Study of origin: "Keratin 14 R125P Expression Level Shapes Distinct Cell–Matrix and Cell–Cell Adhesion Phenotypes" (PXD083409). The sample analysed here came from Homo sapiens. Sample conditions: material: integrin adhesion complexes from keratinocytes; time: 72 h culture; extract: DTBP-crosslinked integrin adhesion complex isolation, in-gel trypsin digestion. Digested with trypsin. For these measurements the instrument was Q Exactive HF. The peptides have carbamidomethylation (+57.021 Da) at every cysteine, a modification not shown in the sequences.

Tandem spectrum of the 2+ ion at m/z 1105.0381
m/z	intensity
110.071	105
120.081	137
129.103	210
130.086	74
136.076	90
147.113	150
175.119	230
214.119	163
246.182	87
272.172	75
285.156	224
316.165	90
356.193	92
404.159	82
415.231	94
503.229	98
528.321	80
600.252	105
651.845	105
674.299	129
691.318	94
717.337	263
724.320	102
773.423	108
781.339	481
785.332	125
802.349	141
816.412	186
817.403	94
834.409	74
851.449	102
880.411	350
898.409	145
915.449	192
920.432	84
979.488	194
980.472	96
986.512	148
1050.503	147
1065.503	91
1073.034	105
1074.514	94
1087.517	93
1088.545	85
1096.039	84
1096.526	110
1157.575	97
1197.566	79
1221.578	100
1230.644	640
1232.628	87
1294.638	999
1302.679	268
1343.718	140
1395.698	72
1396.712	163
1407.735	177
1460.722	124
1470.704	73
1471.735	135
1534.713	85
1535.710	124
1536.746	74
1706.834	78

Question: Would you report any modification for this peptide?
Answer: Modified: yes (oxidation on M5 and oxidation on M17).

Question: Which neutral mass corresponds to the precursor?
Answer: With 1.00728 as the proton mass, (m/z − 1.00728) × 2 = 2208.062 Da.

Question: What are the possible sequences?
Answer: VNAAM[Oxidation]NGQLPFAVVGSM[Oxidation]DEVK (prob. 99%)

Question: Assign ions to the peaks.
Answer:
120.081 immonium F
129.103 y1-H2O+
130.086 y1-NH3+
147.113 y1+
214.119 b2+
246.182 y2+
285.156 b3+
316.165 int(PFA)
356.193 b4+
404.159 int(NAAM[Oxidation])
503.229 b5+
600.252 b6-NH3+
674.299 b7+
717.337 y7-CH4SO+
724.320 y6+
781.339 y7+
785.332 b8-NH3+
802.349 b8+
816.412 y8-CH4SO+
880.411 y8+
898.409 b9-NH3+
915.449 b9+
979.488 y9+
986.512 y10-CH4SO+
1050.503 y10+
1073.034 parent-CH4SO++
1096.039 parent-H2O++
1096.526 parent-NH3++
1230.644 y12-CH4SO+
1294.638 y12+
1343.718 y13-CH4SO+
1407.735 y13+
1706.834 y16+

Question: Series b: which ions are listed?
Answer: b2, b3, b4, b5, b7, b8 and b9.